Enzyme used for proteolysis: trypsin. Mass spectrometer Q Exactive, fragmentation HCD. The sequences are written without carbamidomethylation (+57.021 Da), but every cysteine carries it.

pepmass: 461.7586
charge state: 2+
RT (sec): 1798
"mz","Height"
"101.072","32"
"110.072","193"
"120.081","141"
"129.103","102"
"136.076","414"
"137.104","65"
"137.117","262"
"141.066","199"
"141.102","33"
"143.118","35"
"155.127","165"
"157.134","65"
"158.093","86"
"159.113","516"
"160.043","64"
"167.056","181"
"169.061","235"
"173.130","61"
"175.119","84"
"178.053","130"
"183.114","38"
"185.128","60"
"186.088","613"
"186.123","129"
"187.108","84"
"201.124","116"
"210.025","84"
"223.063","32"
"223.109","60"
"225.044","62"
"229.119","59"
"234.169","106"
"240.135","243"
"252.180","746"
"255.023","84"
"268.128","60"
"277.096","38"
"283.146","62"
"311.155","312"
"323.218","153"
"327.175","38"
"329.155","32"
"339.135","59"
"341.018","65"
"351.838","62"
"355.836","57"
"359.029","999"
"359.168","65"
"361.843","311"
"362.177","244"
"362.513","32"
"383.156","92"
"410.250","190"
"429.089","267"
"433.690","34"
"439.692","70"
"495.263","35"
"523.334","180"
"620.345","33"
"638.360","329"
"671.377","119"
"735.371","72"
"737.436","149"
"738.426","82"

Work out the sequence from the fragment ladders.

The precursor at m/z 461.7586, charge 2+, has a neutral mass of 921.503 Da.

y series, reading in from the C-terminus, initial value water plus a proton (19.018):
y1 155.127: +136.109 = K(+8.01)
y2 252.180: +97.053 = P
y3 323.218: +71.038 = A
y4 410.250: +87.032 = S
y5 523.334: +113.084 = L/I
y6 638.360: +115.026 = D
y7 737.436: +99.076 = V
Mass difference, last y ion to MH+: 185.07 = a gap, perhaps A + N, or G + Q

Partial sequence: {185.07}VDLSAPK[+8.0142]. L is written for L/I.

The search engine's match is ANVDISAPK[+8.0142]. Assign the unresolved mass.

185.07: AN, 185.080 by calculation
Total: 921.501 Da calculated, 921.503 Da from the precursor.

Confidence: 99%
Identified fragments: 252.180 y2, 186.088 b2, 638.360 y6, 137.117 y1-H2O, 169.061 b2-NH3, 410.250 y4, 523.334 y5, 155.127 y1, 323.218 y3, 737.436 y7, 234.169 y2-H2O, 383.156 b4-NH3, 158.093 a2, 268.128 b3-NH3, 495.263 b5-H2O, 620.345 y6-H2O